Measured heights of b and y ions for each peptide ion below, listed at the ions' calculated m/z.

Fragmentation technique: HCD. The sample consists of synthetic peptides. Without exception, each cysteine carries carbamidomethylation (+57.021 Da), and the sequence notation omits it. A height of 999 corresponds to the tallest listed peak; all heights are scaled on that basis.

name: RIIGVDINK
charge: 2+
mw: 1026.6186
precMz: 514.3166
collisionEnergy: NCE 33
mz: [147.113, 261.156, 270.192, 374.240, 383.277, 440.298, 489.267, 539.366, 645.357, 654.393, 767.477, 881.520]
intensity: [130, 180, 20, 90, 40, 40, 20, 80, 20, 999, 200, 140]
assignment: ["y1", "y2", "b2", "y3", "b3", "b4", "y4", "b5", "y6", "b6", "b7", "b8"]

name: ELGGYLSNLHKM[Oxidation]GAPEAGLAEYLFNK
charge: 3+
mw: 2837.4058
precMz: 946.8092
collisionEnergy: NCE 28
mz: [147.113, 243.134, 261.156, 300.155, 357.177, 408.224, 520.240, 521.308, 633.324, 676.348, 684.372, 744.369, 813.414, 857.417, 877.943, 884.451, 892.935, 921.446, 947.483, 997.535, 1003.014, 1013.507, 1054.557, 1060.036, 1078.028, 1084.542, 1103.552, 1125.594, 1159.560, 1160.094, 1212.637, 1241.625, 1270.136, 1289.636, 1298.647, 1351.689, 1479.748, 1487.731, 1754.878]
intensity: [90, 100, 180, 20, 50, 200, 60, 110, 50, 260, 140, 120, 100, 60, 70, 160, 30, 20, 999, 50, 30, 30, 180, 50, 40, 40, 130, 160, 30, 170, 20, 20, 60, 30, 120, 430, 60, 60, 20]
assignment: ["y1", "b2", "y2", "b3", "b4", "y3", "b5", "y4", "b6", "y12++", "y5", "b14++", "y6", "b16++", "y16++", "y7", "b17++", "b18++", "b9", "y8", "y18++", "b20++", "y9", "y19++", "b21++", "b10", "y20++", "y10", "b22++", "y21++", "b11", "y22++", "y23++", "b24++", "y24++", "y12", "y14", "b14", "y16"]

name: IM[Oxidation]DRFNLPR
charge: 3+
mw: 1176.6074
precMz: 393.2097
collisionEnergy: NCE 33
mz: [136.589, 175.119, 266.631, 272.172, 385.256, 499.299, 532.255, 646.367, 679.323, 793.366]
intensity: [20, 609, 30, 789, 350, 819, 999, 40, 80, 140]
assignment: ["y2++", "y1", "b4++", "y2", "y3", "y4", "b4", "y5", "b5", "b6"]

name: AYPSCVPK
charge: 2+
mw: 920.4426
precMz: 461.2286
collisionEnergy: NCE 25
mz: [235.108, 244.166, 344.178, 425.710, 503.265, 590.297, 687.349]
intensity: [110, 30, 999, 20, 20, 60, 619]
assignment: ["b2", "y2", "y6++", "y7++", "y4", "y5", "y6"]

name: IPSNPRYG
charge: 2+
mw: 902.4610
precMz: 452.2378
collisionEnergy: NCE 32
mz: [211.144, 239.103, 395.204, 395.696, 492.257, 606.299, 693.331, 790.384]
intensity: [70, 20, 20, 659, 400, 360, 999, 739]
assignment: ["b2", "y2", "y3", "y7++", "y4", "y5", "y6", "y7"]

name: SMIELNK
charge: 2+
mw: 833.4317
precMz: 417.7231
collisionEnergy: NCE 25
mz: [147.113, 219.080, 261.156, 308.687, 332.164, 374.240, 461.206, 503.282, 616.366, 747.407]
intensity: [30, 290, 100, 70, 30, 130, 20, 290, 999, 50]
assignment: ["y1", "b2", "y2", "y5++", "b3", "y3", "b4", "y4", "y5", "y6"]

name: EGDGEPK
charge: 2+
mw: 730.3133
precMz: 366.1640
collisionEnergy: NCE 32
mz: [147.113, 187.071, 244.166, 273.132, 302.098, 373.208, 430.230, 545.257, 602.278]
intensity: [310, 100, 999, 80, 50, 20, 260, 100, 60]
assignment: ["y1", "b2", "y2", "y5++", "b3", "y3", "y4", "y5", "y6"]

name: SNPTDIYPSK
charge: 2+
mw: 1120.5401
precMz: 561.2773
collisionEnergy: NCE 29
mz: [147.113, 202.082, 234.145, 331.198, 460.740, 494.261, 607.345, 722.372, 823.420, 920.472]
intensity: [40, 280, 30, 320, 999, 140, 80, 180, 190, 529]
assignment: ["y1", "b2", "y2", "y3", "y8++", "y4", "y5", "y6", "y7", "y8"]

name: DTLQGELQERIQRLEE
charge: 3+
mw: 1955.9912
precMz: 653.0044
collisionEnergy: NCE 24
mz: [148.060, 217.082, 330.166, 458.225, 472.270, 515.246, 536.791, 600.820, 644.289, 657.362, 721.884, 750.394, 814.424, 870.966]
intensity: [50, 170, 60, 70, 10, 10, 30, 50, 10, 100, 70, 999, 639, 200]
assignment: ["y1", "b2", "b3", "b4", "y7++", "b5", "y8++", "y9++", "b6", "y10++", "y11++", "y12++", "y13++", "y14++"]

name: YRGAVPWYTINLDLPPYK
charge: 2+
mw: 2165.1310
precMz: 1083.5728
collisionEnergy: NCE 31
mz: [147.113, 310.176, 407.229, 504.282, 547.299, 547.775, 617.366, 661.338, 717.880, 732.393, 775.394, 830.431, 831.936, 959.520, 993.494, 1094.542, 1207.626, 1434.753, 1549.780, 1619.847, 1662.864]
intensity: [30, 30, 120, 999, 190, 10, 280, 10, 30, 30, 60, 30, 20, 30, 60, 30, 40, 10, 350, 30, 140]
assignment: ["y1", "y2", "y3", "y4", "b5", "b9++", "y5", "b11++", "b12++", "y6", "b13++", "b7", "b14++", "y8", "b8", "b9", "b10", "b12", "b13", "y13", "b14"]